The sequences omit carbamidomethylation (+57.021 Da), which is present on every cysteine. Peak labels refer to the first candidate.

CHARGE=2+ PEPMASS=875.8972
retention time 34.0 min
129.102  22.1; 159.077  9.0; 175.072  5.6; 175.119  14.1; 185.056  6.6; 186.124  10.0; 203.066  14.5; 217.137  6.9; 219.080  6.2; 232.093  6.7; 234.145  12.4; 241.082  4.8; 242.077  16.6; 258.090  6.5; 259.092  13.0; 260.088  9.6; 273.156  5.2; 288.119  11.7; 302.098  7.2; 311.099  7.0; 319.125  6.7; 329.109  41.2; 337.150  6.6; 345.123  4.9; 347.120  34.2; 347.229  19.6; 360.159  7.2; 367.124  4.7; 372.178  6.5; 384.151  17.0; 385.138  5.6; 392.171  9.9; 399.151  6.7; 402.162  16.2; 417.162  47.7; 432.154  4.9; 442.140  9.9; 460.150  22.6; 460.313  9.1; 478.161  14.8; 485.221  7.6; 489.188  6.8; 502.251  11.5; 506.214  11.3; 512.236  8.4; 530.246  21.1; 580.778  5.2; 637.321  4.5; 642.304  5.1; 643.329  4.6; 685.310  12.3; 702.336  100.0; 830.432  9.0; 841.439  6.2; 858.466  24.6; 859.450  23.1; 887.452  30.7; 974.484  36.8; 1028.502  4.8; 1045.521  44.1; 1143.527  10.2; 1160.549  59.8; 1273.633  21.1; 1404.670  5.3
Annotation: 159.077 = int(AS), 175.072 = a2, 175.119 = y1, 185.056 = b2-H2O, 186.124 = int(GK), 203.066 = b2, 219.080 = int(SM), 232.093 = a3, 242.077 = b3-H2O, 260.088 = b3, 273.156 = int(SGK), 319.125 = a4, 329.109 = b4-H2O, 347.120 = b4, 360.159 = int(MID), 392.171 = y3, 460.150 = b5-H2O, 478.161 = b5, 489.188 = y4-NH3, 506.214 = y4, 580.778 = y11(2+), 637.321 = y12(2+), 685.310 = y6-NH3, 702.336 = y6, 830.432 = y7, 887.452 = y8, 974.484 = y9, 1028.502 = y10-NH3, 1045.521 = y10, 1143.527 = y11-NH3, 1160.549 = y11, 1273.633 = y12, 1404.670 = y13
Best match: DSGSMIDASGKPVNGCR (confident, 99%)
Modifications: only the fixed ones; Monoisotopic mass: 1749.7774 Da; Mass error: +1.4 ppm; From protein: Uncharacterized protein (TDE_2779, Q73IZ8); Protein positions: 192-208; Taxon: Treponema denticola

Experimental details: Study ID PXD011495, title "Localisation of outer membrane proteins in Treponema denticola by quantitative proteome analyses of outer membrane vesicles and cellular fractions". organism=Treponema denticola ATCC 35405. Protease: trypsin. How were the spectra acquired? On Q Exactive, using HCD.